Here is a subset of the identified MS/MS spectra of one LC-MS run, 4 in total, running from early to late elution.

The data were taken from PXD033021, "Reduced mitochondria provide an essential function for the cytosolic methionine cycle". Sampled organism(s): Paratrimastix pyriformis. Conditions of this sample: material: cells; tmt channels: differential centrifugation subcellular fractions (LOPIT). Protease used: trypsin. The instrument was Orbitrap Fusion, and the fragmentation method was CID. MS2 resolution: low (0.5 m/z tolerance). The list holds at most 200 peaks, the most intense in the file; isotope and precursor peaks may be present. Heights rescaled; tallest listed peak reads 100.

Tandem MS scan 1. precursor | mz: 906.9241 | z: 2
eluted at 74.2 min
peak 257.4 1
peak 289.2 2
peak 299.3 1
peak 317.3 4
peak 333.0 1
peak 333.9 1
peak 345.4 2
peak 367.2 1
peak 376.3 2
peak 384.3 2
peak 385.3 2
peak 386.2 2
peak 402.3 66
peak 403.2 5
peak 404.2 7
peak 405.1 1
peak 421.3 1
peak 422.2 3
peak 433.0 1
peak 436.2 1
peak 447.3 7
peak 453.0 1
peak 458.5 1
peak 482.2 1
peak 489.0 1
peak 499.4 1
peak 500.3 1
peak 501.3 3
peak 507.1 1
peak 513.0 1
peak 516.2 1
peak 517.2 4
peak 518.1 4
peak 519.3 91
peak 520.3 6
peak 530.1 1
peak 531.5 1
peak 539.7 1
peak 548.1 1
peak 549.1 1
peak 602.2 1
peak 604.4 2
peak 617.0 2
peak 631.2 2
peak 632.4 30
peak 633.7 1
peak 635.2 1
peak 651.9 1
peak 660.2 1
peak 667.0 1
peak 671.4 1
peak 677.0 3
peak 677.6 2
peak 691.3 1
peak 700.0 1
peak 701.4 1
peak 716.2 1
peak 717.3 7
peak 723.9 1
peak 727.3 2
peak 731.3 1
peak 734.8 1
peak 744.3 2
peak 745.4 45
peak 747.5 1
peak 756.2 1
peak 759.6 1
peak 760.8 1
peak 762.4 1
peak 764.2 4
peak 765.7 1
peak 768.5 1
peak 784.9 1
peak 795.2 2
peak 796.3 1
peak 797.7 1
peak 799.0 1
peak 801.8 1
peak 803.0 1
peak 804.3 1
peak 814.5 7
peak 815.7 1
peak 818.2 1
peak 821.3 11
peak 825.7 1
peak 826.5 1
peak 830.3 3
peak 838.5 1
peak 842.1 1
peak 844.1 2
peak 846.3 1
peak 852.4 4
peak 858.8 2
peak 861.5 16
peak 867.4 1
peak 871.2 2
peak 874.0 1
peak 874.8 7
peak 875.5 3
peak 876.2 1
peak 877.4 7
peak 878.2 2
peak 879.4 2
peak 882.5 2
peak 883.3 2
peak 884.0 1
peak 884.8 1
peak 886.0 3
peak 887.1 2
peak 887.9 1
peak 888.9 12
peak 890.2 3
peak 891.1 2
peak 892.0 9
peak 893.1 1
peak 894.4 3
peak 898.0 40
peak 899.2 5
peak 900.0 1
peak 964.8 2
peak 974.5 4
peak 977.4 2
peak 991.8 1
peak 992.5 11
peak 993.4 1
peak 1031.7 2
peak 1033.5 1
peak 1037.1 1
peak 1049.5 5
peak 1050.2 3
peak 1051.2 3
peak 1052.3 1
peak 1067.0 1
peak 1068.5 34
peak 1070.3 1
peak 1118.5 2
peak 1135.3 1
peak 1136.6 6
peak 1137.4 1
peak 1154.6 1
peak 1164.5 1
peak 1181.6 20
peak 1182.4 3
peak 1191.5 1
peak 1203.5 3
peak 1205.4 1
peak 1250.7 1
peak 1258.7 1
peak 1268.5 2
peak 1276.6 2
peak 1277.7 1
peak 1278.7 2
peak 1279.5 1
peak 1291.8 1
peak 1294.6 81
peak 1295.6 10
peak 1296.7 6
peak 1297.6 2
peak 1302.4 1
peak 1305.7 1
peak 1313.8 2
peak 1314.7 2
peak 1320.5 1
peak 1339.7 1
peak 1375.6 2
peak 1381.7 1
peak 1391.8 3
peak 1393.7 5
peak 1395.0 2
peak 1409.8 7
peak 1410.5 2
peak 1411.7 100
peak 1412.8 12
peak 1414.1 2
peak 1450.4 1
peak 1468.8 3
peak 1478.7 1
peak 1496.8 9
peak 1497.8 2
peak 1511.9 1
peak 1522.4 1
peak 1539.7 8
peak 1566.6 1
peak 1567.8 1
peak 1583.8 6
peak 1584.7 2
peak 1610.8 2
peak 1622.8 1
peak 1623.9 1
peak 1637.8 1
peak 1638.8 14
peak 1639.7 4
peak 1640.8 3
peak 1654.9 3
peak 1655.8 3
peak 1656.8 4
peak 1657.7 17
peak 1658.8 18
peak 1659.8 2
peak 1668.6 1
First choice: [TMT6plex]-SSDLLC[Carbamidomethyl]SGSC[Carbamidomethyl]DGAVR, almost certain, 99%
Chemical formula: C68[13C]4H122N21[15N]O28S2
Calculated mass: 1811.8345 Da
Precursor mass error: -0.5 ppm
Intensity explained: 68%
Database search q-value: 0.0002
Source protein: U3 small nucleolar RNA-interacting protein 2 (PAPYR_4354, A0ABQ8UQ03)
Measured neutral mass: 1811.834 Da
Order not fixed by the main ion series: C6-S7
Fragment matches: 289.2 a1 | 317.3 b1 | 376.3 a2 | 386.2 b2-H2O | 402.3 y4 | 403.2 y4 iso1 | 404.2 b2 | 405.1 b2 iso1 | 501.3 b3-H2O | 517.2 y5 | 519.3 b3 | 520.3 b3 iso1 | 632.4 b4 | 745.4 b5 | 821.3 y8 | 877.4 a6 | 898.0 precursor-H2O++ | 974.5 b7-H2O | 992.5 b7 | 993.4 b7 iso1 | 1049.5 b8 | 1068.5 y10 | 1118.5 b9-H2O | 1136.6 b9 | 1137.4 b9 iso1 | 1181.6 y11 | 1182.4 y11 iso1 | 1276.6 y12-H2O | 1277.7 y12-H2O iso1 | 1294.6 y12 | 1295.6 y12 iso1 | 1296.7 b10 | 1297.6 b10 iso1 | 1393.7 b11-H2O | 1409.8 y13 | 1411.7 b11 | 1412.8 b11 iso1 | 1468.8 b12 | 1496.8 y14 | 1497.8 y14 iso1 | 1539.7 b13 | 1638.8 b14 | 1639.7 b14 iso1

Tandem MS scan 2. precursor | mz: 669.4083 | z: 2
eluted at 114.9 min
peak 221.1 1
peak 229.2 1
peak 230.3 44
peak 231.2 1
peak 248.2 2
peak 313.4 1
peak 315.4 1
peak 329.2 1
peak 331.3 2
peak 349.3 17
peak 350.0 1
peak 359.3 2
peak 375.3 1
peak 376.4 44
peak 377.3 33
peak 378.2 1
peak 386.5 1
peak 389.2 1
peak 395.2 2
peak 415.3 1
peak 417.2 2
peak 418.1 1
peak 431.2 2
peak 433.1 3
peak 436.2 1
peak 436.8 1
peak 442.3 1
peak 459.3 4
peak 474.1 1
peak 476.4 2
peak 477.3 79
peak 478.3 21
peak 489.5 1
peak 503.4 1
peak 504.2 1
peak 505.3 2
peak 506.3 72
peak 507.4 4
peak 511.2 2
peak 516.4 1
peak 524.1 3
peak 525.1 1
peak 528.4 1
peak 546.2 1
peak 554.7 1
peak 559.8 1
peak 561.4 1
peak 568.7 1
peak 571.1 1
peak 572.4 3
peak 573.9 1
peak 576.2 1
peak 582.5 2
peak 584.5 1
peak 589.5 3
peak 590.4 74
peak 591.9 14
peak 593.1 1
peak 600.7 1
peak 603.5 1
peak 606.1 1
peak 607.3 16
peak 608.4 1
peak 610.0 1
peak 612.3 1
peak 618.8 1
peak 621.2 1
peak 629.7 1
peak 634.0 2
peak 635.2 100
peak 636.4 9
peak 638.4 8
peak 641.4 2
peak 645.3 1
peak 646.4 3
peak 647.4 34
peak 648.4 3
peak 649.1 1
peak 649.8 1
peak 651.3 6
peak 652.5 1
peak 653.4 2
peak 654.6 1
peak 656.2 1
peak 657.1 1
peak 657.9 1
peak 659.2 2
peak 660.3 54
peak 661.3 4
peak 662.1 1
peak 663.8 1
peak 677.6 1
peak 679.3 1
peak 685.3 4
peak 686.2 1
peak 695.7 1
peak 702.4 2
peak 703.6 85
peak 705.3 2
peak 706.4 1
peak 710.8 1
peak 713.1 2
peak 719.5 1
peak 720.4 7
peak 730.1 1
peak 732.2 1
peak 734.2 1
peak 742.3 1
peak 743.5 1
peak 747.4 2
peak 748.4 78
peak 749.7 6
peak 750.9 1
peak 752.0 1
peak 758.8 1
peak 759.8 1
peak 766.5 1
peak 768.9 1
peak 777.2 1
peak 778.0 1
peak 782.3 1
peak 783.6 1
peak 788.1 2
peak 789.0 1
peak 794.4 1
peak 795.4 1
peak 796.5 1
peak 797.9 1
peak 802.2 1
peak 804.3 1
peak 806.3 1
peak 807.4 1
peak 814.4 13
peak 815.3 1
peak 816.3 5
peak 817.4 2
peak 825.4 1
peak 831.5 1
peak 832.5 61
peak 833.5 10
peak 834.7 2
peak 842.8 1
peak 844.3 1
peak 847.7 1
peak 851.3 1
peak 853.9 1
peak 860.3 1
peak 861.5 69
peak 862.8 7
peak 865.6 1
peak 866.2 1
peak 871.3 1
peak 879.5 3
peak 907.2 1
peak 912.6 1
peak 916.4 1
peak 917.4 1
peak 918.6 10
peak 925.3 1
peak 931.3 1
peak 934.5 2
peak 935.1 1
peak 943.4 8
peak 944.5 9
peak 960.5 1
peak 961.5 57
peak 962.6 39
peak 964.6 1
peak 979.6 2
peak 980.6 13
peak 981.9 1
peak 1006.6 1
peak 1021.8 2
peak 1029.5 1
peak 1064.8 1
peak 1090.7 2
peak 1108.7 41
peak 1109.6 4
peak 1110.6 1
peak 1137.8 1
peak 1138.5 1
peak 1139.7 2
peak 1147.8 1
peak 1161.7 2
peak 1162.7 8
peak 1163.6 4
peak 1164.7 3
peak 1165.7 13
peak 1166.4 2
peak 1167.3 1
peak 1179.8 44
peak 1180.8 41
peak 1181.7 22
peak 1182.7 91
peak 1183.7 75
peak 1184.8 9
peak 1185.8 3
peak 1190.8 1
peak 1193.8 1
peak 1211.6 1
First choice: [TMT6plex]-FEELLTK[TMT6plex], almost certain, 99%
Chemical formula: C57[13C]8H106N10[15N]2O17
Calculated mass: 1336.8008 Da
Precursor mass error: +0.9 ppm
Intensity explained: 52%
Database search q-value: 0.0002
Measured neutral mass: 1336.802 Da
Order not fixed by the main ion series: none
Fragment matches: 349.3 a1 | 376.4 y1 | 459.3 y2-H2O | 477.3 y2 | 506.3 b2 | 507.4 b2 iso1 | 572.4 y3-H2O | 590.4 y3 | 607.3 a3 | 635.2 b3 | 636.4 b3 iso1 | 660.3 precursor-H2O++ | 703.6 y4 | 720.4 a4 | 748.4 b4 | 814.4 y5-H2O | 815.3 y5-H2O iso1 | 832.5 y5 | 833.5 y5 iso1 | 861.5 b5 | 944.5 b6-H2O | 961.5 y6

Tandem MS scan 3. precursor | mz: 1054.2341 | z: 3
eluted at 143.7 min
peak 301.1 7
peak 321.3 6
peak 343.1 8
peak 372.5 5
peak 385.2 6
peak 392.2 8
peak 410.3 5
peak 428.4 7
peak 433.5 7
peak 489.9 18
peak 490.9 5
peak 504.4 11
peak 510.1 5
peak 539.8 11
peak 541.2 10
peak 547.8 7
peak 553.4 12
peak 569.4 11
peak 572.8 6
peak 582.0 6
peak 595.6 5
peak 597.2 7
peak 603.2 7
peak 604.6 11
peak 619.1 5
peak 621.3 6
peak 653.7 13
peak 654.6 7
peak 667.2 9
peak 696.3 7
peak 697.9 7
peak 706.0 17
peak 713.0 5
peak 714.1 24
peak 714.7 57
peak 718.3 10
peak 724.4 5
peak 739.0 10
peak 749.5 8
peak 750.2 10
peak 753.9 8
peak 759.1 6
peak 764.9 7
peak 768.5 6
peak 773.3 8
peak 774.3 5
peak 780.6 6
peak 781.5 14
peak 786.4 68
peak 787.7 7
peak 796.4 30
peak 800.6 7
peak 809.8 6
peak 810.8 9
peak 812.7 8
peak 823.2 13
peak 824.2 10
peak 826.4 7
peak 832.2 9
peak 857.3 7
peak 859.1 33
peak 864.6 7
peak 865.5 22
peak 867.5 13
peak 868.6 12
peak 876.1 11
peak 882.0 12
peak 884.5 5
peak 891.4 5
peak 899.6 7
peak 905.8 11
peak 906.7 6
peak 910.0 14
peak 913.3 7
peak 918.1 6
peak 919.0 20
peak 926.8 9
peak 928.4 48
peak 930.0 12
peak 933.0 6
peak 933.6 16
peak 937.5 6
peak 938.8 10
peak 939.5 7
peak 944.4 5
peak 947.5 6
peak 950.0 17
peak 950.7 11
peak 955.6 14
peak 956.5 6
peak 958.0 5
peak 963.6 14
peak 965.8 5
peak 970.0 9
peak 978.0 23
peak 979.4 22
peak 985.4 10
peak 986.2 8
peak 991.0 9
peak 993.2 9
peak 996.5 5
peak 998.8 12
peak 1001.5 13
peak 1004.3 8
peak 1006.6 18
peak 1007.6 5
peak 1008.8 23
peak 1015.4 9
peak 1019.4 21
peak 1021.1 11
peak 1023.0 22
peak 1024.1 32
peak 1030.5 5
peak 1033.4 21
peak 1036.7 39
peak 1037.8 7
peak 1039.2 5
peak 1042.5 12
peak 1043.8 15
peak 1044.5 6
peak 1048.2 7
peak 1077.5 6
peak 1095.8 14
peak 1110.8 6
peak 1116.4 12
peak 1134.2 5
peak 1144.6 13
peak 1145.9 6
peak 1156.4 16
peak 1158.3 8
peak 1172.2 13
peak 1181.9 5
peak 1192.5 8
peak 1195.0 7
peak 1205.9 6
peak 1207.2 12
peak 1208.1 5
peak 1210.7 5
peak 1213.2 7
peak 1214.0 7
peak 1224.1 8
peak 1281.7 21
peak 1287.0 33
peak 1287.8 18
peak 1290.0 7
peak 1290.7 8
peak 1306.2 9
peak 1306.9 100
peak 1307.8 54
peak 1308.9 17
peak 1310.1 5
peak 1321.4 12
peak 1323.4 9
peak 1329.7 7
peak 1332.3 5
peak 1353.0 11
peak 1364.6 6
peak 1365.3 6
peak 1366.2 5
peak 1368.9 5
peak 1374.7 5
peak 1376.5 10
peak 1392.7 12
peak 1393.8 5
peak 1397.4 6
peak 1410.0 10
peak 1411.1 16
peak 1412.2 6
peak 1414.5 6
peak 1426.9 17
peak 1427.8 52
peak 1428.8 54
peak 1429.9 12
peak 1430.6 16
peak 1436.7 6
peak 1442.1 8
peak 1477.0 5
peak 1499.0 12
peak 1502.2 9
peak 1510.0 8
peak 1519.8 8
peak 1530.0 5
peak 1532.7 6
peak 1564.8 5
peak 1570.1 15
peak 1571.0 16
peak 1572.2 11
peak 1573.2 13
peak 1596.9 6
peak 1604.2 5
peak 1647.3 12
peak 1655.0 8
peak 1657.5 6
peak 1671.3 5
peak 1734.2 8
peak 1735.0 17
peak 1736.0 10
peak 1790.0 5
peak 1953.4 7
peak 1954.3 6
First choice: [TMT6plex]-FIM[Oxidation]DNLDLVPSATAPADTPK[TMT6plex]PLSTTA, highly likely, 90%
Chemical formula: C135[13C]8H232N30[15N]2O45S
Calculated mass: 3159.6779 Da
Precursor mass error: +0.8 ppm
Intensity explained: 22%
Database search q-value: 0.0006
Source protein: Dipeptidyl aminopeptidase B (PAPYR_5203, A0ABQ8UI67)
Measured neutral mass: 3159.680 Da
Order not fixed by the main ion series: I2-L6, D7-L8, P10-A12, P15-D17, T18-K20, P21-A26
Fragment matches: 714.7 y12++ | 750.2 y13++ | 800.6 y14++ | 832.2 b13++ | 867.5 b14++ | 928.4 y17++ | 978.0 y18++ | 979.4 b6 | 1077.5 b7-NH3 | 1144.6 y9 | 1287.0 b20++ | 1306.9 b9 | 1307.8 b9 iso1 | 1392.7 y25++ | 1427.8 y12 | 1428.8 y12 iso1

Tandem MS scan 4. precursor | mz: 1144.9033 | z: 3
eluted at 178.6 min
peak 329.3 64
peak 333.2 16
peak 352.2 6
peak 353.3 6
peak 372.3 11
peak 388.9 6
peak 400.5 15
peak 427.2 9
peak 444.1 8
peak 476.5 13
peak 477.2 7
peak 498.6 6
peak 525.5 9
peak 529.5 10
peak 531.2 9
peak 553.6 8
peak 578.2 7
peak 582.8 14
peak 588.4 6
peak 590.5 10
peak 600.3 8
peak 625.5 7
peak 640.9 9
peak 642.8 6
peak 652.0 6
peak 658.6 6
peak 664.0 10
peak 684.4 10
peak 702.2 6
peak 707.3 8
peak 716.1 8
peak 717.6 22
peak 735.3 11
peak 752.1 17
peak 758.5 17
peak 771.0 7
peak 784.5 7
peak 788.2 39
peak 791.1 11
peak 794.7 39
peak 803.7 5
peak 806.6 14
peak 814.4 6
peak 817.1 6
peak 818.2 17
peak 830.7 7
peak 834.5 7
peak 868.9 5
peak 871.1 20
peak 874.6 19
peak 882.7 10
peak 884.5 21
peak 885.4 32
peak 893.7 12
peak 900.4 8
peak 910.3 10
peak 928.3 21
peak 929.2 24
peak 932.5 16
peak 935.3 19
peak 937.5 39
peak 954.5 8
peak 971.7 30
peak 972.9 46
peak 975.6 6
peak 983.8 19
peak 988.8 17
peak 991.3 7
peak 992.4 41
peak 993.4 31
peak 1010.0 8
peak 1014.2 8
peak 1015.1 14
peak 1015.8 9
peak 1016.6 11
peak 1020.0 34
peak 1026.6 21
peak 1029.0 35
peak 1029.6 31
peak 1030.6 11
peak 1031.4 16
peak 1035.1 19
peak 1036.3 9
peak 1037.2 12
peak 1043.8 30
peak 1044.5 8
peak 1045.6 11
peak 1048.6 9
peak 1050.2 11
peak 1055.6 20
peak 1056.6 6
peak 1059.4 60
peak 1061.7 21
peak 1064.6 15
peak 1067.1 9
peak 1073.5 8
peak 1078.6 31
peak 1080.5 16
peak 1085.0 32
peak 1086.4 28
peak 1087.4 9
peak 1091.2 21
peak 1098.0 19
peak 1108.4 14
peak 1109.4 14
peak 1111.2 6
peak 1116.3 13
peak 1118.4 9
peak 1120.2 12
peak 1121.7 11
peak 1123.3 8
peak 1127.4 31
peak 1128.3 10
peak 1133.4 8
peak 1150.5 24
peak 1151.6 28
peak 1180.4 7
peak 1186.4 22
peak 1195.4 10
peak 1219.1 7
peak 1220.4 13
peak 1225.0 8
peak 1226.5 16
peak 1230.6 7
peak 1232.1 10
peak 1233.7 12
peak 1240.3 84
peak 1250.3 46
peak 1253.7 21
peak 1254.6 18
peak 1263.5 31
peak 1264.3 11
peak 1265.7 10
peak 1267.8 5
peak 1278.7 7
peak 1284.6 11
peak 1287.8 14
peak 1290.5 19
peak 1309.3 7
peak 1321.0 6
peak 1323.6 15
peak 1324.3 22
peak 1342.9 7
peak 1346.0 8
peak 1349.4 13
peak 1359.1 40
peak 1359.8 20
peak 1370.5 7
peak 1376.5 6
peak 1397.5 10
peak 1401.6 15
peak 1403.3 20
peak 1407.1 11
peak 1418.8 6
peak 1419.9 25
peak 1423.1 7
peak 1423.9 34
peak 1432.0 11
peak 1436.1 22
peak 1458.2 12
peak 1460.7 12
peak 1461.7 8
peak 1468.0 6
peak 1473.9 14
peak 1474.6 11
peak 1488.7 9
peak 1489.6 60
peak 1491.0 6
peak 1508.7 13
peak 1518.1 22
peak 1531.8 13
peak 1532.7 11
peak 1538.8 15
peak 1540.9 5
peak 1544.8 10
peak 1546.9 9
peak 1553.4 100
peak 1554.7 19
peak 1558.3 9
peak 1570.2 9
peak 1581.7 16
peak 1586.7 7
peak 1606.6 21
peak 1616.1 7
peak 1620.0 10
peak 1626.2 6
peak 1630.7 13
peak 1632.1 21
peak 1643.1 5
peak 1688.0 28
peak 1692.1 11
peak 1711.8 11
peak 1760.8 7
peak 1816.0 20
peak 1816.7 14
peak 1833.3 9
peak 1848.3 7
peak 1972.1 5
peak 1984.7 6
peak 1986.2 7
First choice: [TMT6plex]-AVPQC[Carbamidomethyl]VSDC[Carbamidomethyl]VDAGVQGAIILSAGFAEMGAPGR, almost certain, 99%
Chemical formula: C143[13C]4H239N40[15N]O47S3
Calculated mass: 3431.6839 Da
Precursor mass error: +1.2 ppm
Intensity explained: 21%
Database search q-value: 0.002
Source protein: Acetyl-CoA synthetase (PAPYR_1269, A0ABQ8UX06)
Measured neutral mass: 3431.688 Da
Order not fixed by the main ion series: A1-Q4, C5-V6, S7-D8, C9-V10, G13-Q15, G16-A17, S21-A22, G28-A29, P30-R32
Fragment matches: 329.3 y3 | 372.3 a2 | 588.4 y6 | 625.5 b4 | 788.2 y8 | 884.5 b6 | 935.3 y9 | 972.9 b17++ | 992.4 y10 | 993.4 y10 iso1 | 1020.0 b18-H2O++ | 1029.0 b18++ | 1044.5 y22++ | 1086.4 b8 | 1087.4 b8 iso1 | 1150.5 y12 | 1263.5 y13 | 1359.1 b25++ | 1376.5 y14 | 1423.1 b26++ | 1460.7 b11 | 1461.7 b11 iso1 | 1488.7 b27++ | 1489.6 y15 | 1531.8 b12 | 1532.7 b12 iso1 | 1816.0 b15